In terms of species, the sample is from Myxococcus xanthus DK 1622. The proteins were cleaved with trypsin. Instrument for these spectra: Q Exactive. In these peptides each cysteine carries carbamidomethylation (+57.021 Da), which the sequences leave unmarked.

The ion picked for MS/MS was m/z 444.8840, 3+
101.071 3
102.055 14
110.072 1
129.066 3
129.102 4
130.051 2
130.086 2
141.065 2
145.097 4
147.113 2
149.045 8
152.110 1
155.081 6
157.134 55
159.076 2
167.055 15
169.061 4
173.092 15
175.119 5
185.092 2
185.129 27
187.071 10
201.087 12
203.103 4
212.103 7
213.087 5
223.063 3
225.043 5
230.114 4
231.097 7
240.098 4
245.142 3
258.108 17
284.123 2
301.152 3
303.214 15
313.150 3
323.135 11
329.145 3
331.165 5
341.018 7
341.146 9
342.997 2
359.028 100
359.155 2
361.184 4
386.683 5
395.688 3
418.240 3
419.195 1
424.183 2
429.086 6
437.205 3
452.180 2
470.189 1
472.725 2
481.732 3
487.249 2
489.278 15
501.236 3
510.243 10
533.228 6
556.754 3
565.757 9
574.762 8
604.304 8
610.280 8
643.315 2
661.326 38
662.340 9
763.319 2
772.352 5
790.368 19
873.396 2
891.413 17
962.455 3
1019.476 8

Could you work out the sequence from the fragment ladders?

Precursor m/z 444.8840, charge 3+, neutral mass 1331.630 Da.

From the C-terminus, the y series, with water plus one proton (19.018) as its origin:
y1 147.113: +128.095 = K
y2 303.214: +156.101 = R
y3 418.240: +115.026 = D
y4 489.278: +71.038 = A
y5 604.304: +115.026 = D
y6 661.326: +57.022 = G
y7 790.368: +129.042 = E
y8 891.413: +101.045 = T
y9 962.455: +71.042 = A
y10 1019.476: +57.021 = G
Delta mass, final y ion to intact peptide (MH+): 313.16 = residues left unassigned

Putting the steps together: [313.16 Da]GATEGDADRK. This is not a full sequence.

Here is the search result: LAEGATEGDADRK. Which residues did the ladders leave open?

313.16: LAE, 313.164 by calculation
Its calculated mass is 1331.632 Da, and the precursor gives 1331.630.

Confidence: very strong, 99%
Annotated peaks: {"a2": 157.134, "y6": 661.326, "b2": 185.129, "y7": 790.368, "internal AEG": 258.108, "y8": 891.413, "y2": 303.214, "internal AT": 173.092, "y4": 489.278, "imm E": 102.055, "internal AE": 201.087, "internal EG": 187.071, "y10(2+)": 510.243, "y11-H2O(2+)": 565.757, "y10": 1019.476, "y11(2+)": 574.762, "y12(2+)": 610.280, "y5": 604.304, "internal GAT-H2O": 212.103, "internal TE": 231.097, "internal AT-H2O": 155.081, "internal TE-H2O": 213.087, "y6(2+)": 331.165, "y7-H2O(2+)": 386.683, "y7-H2O": 772.352, "internal GAT": 230.114, "internal TE-CO": 203.103, "y1-H2O": 129.102, "internal EG-H2O": 169.061, "internal AEG-H2O": 240.098, "internal AT-CO": 145.097, "y7(2+)": 395.688, "y9(2+)": 481.732, "y8-H2O(2+)": 437.205, "y3": 418.240, "internal GA": 129.066, "internal AEGA": 329.145, "y10-H2O(2+)": 501.236, "internal GA-CO": 101.071, "y4(2+)": 245.142, "y9": 962.455, "y1": 147.113, "internal EG-CO": 159.076, "y6-H2O": 643.315, "y1-NH3": 130.086, "internal EGAT": 359.155, "y9-H2O(2+)": 472.725, "y2(2+)": 152.110}